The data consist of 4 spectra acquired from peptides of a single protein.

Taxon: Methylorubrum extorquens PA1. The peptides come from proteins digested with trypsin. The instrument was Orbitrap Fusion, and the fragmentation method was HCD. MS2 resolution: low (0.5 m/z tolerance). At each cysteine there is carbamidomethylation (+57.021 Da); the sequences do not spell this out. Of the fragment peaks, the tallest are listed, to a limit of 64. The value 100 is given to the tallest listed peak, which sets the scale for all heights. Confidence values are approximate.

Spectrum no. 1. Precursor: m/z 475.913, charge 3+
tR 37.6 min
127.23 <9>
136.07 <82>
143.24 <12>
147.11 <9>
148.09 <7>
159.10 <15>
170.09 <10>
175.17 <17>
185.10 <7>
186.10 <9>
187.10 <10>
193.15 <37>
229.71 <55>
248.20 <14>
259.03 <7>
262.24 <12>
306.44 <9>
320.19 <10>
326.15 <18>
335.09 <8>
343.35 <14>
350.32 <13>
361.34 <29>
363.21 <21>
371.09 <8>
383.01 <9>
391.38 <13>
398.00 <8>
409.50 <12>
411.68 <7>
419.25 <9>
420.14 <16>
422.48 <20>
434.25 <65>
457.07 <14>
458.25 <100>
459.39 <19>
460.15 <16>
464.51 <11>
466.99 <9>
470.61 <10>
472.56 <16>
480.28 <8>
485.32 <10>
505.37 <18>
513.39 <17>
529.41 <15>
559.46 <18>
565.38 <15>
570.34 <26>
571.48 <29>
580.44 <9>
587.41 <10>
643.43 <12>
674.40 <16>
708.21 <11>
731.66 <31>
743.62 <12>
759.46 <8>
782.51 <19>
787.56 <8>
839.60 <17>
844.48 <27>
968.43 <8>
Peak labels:
- 175.17: y1
- 229.71: y4++
- 262.24: y2
- 343.35: b2 or y3-H2O
- 361.34: y3
- 458.25: y4
- 459.39: y4 isotope
- 513.39: b4
- 570.34: b5 or y5-NH3
- 587.41: y5
- 759.46: y7
- 782.51: b7
Candidate sequences: {"WRGLGPDGEPVSR": 0.99}

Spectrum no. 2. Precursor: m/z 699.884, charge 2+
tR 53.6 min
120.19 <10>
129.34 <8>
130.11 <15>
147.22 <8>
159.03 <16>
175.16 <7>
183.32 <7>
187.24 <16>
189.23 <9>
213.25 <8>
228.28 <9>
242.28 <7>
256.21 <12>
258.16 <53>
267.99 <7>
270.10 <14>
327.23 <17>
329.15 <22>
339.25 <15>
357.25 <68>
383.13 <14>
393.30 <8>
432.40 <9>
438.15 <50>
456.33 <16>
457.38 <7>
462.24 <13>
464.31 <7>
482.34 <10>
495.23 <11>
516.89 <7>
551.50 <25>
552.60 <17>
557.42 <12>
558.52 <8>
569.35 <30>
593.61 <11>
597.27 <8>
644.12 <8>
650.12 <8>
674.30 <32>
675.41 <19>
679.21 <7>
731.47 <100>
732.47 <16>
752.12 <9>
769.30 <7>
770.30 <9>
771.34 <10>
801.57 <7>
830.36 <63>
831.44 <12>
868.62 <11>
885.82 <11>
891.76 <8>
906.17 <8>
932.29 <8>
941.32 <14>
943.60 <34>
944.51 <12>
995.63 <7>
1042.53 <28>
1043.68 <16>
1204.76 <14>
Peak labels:
- 159.03: a2
- 175.16: y1
- 187.24: b2
- 258.16: b3
- 329.15: a4
- 339.25: b4-H2O
- 357.25: b4
- 438.15: b5-H2O
- 456.33: b5
- 457.38: b5 isotope
- 462.24: y4
- 551.50: b6-H2O
- 569.35: b6
- 674.30: y6
- 731.47: y7
- 732.47: y7 isotope
- 830.36: y8
- 831.44: y8 isotope
- 943.60: y9
- 944.51: y9 isotope
- 1042.53: y10
- 1043.68: y10 isotope
Candidate sequences: {"SVAVVIVGPDGTER": 0.99}

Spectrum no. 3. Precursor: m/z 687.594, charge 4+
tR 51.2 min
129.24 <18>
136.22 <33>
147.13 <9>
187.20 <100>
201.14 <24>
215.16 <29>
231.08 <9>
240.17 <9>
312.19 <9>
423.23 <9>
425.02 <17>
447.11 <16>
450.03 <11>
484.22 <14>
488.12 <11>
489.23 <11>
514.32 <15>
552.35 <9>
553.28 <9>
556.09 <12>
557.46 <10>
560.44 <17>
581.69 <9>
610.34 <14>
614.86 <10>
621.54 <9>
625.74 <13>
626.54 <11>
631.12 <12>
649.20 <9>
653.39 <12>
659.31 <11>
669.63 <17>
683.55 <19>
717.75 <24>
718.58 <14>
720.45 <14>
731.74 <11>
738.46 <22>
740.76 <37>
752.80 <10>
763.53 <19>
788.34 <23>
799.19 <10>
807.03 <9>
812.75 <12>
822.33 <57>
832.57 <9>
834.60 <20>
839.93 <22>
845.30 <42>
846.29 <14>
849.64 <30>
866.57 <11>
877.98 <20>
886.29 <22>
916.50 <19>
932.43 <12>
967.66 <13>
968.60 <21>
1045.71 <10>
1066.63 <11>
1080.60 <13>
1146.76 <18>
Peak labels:
- 129.24: y1-H2O
- 136.22: immonium Y
- 147.13: y1
- 187.20: a2
- 215.16: b2
- 552.35: y4
- 557.46: b5
- 720.45: b6
- 738.46: y6
- 740.76: y13++
- 822.33: y14++
- 832.57: b7-NH3
- 834.60: b14++
- 845.30: y21+++
- 849.64: b7
- 866.57: y7
- 886.29: y15++
- 967.66: y8
- 1080.60: y9
Candidate sequences: {"TLVKDYEQQYNDGLITQGEKYNK": 0.99}

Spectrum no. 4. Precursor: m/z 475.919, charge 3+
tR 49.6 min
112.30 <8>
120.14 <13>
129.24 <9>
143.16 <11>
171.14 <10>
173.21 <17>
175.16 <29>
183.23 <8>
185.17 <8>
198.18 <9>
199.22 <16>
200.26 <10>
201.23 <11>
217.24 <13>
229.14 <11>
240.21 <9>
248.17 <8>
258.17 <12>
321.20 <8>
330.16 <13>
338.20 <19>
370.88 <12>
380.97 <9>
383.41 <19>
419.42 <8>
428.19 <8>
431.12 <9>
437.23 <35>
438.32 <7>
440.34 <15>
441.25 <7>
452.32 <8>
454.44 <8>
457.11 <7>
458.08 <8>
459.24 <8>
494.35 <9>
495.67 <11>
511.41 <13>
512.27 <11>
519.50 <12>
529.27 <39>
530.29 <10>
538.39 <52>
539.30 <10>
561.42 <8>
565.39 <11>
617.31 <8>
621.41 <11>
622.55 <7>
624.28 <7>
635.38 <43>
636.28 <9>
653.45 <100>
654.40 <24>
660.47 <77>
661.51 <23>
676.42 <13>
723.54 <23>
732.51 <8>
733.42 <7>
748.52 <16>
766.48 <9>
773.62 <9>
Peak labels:
- 175.16: y1
- 240.21: b2-H2O
- 258.17: b2
- 321.20: y2-NH3
- 338.20: y2
- 437.23: y3
- 438.32: y3 isotope
- 440.34: b4-H2O or y7-H2O++
- 458.08: b4
- 529.27: b5
- 530.29: b5 isotope
- 538.39: y4
- 539.30: y4 isotope
- 617.31: b11-H2O++
- 635.38: y5-H2O
- 636.28: y5-H2O isotope
- 653.45: y5
- 654.40: y5 isotope
- 660.47: b6
- 661.51: b6 isotope
- 766.48: y6
Candidate sequences: {"KEISAMIDTVYR": 0.99}

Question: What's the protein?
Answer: DNA-directed RNA polymerase subunit beta' (rpoC, A9W8N9).

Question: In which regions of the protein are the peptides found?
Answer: WRGLGPDGEPVSR (564-576), KEISAMIDTVYR (609-620), TLVKDYEQQYNDGLITQGEKYNK (669-691), SVAVVIVGPDGTER (983-996).

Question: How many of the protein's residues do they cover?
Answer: Coverage by residue: 62 of 1405 (4%).